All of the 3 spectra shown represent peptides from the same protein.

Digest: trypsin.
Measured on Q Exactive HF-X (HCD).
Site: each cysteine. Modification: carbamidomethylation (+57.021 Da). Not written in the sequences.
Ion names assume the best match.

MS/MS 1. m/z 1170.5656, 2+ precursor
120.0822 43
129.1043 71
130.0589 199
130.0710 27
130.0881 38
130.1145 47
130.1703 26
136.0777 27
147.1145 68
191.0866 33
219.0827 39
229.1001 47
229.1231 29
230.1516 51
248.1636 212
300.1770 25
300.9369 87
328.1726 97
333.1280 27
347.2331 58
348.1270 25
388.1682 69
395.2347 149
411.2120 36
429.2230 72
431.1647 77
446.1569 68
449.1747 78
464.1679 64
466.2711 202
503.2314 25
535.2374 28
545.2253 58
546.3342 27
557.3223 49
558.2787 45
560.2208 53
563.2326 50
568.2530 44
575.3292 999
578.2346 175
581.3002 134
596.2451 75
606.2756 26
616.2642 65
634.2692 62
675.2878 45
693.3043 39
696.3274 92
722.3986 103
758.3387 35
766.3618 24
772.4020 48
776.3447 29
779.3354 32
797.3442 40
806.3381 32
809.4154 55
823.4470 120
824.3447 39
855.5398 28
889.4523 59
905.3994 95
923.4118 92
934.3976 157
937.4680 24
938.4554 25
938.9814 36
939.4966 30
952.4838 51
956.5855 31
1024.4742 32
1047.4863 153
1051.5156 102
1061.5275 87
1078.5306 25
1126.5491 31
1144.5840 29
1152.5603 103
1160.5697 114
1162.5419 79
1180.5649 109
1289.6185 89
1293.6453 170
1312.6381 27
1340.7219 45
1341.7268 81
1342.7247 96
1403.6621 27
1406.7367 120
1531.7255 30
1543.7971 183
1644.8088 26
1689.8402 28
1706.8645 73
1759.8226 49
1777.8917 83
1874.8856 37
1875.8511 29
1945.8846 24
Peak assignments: 147.1145 -> y1 | 248.1636 -> y2 | 395.2347 -> y3 | 466.2711 -> y4 | 581.3002 -> y5 | 696.3274 -> y6 | 809.4154 -> y7 | 937.4680 -> y8 | 1051.5156 -> y9 | 1180.5649 -> y10 | 1293.6453 -> y11 | 1406.7367 -> y12 | 1543.7971 -> y13 | 772.4020 -> y13 2+ | 1706.8645 -> y14 | 1777.8917 -> y15 | 889.4523 -> y15 2+ | 938.9814 -> y16 2+ | 1061.5275 -> y19 2+ | 219.0827 -> b2 | 333.1280 -> b4 | 464.1679 -> b5 | 563.2326 -> b6 | 634.2692 -> b7 | 797.3442 -> b8 | 934.3976 -> b9 | 1047.4863 -> b10 | 1160.5697 -> b11 | 1289.6185 -> b12 | 1403.6621 -> b13 | 1531.7255 -> b14 | 766.3618 -> b14 2+ | 1644.8088 -> b15 | 1759.8226 -> b16 | 1874.8856 -> b17 | 1945.8846 -> b18 | 129.1043 -> y1-H2O | 130.0881 -> y1-NH3 | 230.1516 -> y2-H2O | 1162.5419 -> y10-H2O | 1689.8402 -> y14-NH3 | 446.1569 -> b5-H2O | 545.2253 -> b6-H2O | 616.2642 -> b7-H2O | 779.3354 -> b8-H2O | 191.0866 -> a2 | 449.1747 -> int(DDAF) | 120.0822 -> F immonium | 136.0777 -> Y immonium
Hits: {"SMGGMVAYHLLENQLDDAFTK": 0.99}
Likely co-fragmented peptide: DLLTEYDFPGDDTPVIAGSALK, 2+, precursor 1169.09. Ions: 229.1231 -> b2 | 546.3342 -> y6 | 855.5398 -> y9 | 956.5855 -> y10 | 1340.7219 -> y14

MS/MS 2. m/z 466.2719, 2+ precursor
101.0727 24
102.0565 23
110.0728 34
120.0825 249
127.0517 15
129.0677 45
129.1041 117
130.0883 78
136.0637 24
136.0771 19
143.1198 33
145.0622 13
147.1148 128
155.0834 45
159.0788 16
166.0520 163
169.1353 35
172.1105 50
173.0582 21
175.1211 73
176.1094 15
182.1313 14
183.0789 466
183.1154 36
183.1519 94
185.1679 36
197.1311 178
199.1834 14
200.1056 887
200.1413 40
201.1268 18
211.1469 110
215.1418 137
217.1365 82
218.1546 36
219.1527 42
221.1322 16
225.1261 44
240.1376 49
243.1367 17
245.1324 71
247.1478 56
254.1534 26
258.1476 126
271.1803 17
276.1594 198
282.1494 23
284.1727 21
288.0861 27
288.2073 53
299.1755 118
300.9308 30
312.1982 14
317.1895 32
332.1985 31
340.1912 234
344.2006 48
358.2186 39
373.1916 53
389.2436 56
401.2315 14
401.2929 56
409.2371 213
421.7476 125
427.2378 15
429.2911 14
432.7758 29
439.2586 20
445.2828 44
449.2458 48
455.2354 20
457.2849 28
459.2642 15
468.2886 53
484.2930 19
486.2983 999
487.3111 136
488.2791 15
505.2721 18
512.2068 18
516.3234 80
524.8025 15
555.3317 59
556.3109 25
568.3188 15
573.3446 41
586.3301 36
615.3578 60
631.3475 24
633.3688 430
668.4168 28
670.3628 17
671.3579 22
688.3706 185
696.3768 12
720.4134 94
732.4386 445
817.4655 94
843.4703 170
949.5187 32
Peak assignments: 147.1148 -> y1 | 276.1594 -> y2 | 389.2436 -> y3 | 486.2983 -> y4 | 633.3688 -> y5 | 317.1895 -> y5 2+ | 732.4386 -> y6 | 200.1056 -> b2 | 299.1755 -> b3 | 129.1041 -> y1-H2O | 130.0883 -> y1-NH3 | 258.1476 -> y2-H2O | 468.2886 -> y4-H2O | 615.3578 -> y5-H2O | 843.4703 -> y7-NH3 | 421.7476 -> y7-H2O 2+ | 183.0789 -> b2-NH3 | 282.1494 -> b3-NH3 | 172.1105 -> a2 | 271.1803 -> a3 | 183.1519 -> int(PL-CO) | 211.1469 -> int(PL) | 215.1418 -> int(LE-CO) | 217.1365 -> int(FP-CO) | 219.1527 -> int(VF-CO) | 225.1261 -> int(LE-H2O) | 243.1367 -> int(LE) | 245.1324 -> int(FP) | 247.1478 -> int(VF) | 340.1912 -> int(PLE) | 344.2006 -> int(VFP) | 358.2186 -> int(FPL) | 457.2849 -> int(VFPL) | 101.0727 -> Q immonium | 102.0565 -> E immonium | 120.0825 -> F immonium
Hits: {"AQVFPLEK": 0.99}

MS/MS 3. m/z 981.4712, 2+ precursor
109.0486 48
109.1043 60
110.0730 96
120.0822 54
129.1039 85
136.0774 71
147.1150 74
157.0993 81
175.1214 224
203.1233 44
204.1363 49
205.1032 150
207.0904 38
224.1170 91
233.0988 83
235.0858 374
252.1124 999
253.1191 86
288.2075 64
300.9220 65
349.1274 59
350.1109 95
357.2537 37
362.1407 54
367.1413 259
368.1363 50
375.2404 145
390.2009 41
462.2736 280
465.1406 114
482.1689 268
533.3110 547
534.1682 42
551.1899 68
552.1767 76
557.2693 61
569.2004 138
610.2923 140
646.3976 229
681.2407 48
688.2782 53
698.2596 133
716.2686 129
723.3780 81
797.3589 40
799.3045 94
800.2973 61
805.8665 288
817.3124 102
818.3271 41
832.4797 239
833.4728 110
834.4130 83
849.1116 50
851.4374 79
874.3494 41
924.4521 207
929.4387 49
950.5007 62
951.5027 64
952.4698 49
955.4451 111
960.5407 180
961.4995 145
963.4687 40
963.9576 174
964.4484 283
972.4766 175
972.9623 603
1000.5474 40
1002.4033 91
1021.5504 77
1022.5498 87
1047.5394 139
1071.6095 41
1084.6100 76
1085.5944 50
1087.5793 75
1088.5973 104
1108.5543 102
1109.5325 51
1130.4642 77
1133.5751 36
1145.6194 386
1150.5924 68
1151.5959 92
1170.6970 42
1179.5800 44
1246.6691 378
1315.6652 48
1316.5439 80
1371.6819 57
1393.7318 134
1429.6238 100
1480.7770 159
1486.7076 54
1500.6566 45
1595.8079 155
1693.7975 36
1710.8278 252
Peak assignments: 175.1214 -> y1 | 288.2075 -> y2 | 375.2404 -> y3 | 462.2736 -> y4 | 533.3110 -> y5 | 646.3976 -> y6 | 832.4797 -> y7 | 960.5407 -> y8 | 1088.5973 -> y9 | 1145.6194 -> y10 | 1246.6691 -> y11 | 1393.7318 -> y12 | 1480.7770 -> y13 | 1595.8079 -> y14 | 1710.8278 -> y15 | 924.4521 -> y16 2+ | 252.1124 -> b2 | 367.1413 -> b3 | 482.1689 -> b4 | 569.2004 -> b5 | 716.2686 -> b6 | 817.3124 -> b7 | 874.3494 -> b8 | 1002.4033 -> b9 | 1130.4642 -> b10 | 1316.5439 -> b11 | 1429.6238 -> b12 | 1500.6566 -> b13 | 1693.7975 -> y15-NH3 | 235.0858 -> b2-NH3 | 349.1274 -> b3-H2O | 350.1109 -> b3-NH3 | 465.1406 -> b4-NH3 | 551.1899 -> b5-H2O | 552.1767 -> b5-NH3 | 698.2596 -> b6-H2O | 799.3045 -> b7-H2O | 800.2973 -> b7-NH3 | 224.1170 -> a2 | 688.2782 -> a6 | 972.4766 -> precursor-H2O 2+ | 972.9623 -> precursor-NH3 2+ | 110.0730 -> H immonium | 120.0822 -> F immonium
Hits: {"NHDDSFTGQQWIASSLR": 0.99}

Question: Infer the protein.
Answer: Deoxyguanosinetriphosphate triphosphohydrolase (RAK27_15375, A0AAW9K611, Carnobacterium maltaromaticum).

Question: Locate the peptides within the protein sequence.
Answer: AQVFPLEK (49-56), SMGGMVAYHLLENQLDDAFTK (76-96), NHDDSFTGQQWIASSLR (300-316).

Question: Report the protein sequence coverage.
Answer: 46 of 465 residues (10%).